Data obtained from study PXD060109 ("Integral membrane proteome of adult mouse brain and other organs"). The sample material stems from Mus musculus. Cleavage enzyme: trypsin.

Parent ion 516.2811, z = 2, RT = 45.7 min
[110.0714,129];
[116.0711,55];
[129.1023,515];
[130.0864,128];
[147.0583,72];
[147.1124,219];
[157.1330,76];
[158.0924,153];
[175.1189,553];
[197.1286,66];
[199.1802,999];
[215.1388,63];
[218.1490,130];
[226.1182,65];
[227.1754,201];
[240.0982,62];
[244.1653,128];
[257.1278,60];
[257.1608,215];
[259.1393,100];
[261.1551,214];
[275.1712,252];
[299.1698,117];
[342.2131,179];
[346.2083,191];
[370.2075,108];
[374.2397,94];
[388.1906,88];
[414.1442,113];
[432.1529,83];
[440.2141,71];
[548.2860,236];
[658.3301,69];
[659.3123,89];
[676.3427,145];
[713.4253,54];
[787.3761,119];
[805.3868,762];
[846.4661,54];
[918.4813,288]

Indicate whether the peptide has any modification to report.
Yes, the peptide carries propionamide on C5.

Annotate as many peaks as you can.
  147.1124 y1
  261.1551 y2
  374.2397 y3
  548.2860 y4
  676.3427 y5
  805.3868 y6
  918.4813 y7
  227.1754 b2
  658.3301 b5
  129.1023 y1-H2O
  130.0864 y1-NH3
  659.3123 y5-NH3
  787.3761 y6-H2O
  199.1802 a2
  414.1442 internal EQC[+71.0371]-H2O
  432.1529 internal EQC[+71.0371]

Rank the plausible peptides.
IIEQC[+71.0371]LNK [0.90]

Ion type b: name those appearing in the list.
b2 and b5.

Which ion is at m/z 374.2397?
For m/z 374.2397, the assignment is y3: the last 3 residues (LNK), charge 1+.

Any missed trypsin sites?
The peptide contains none.

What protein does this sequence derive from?
NADH dehydrogenase [ubiquinone] iron-sulfur protein 2, mitochondrial (Ndufs2, Q91WD5), residues 343 to 350.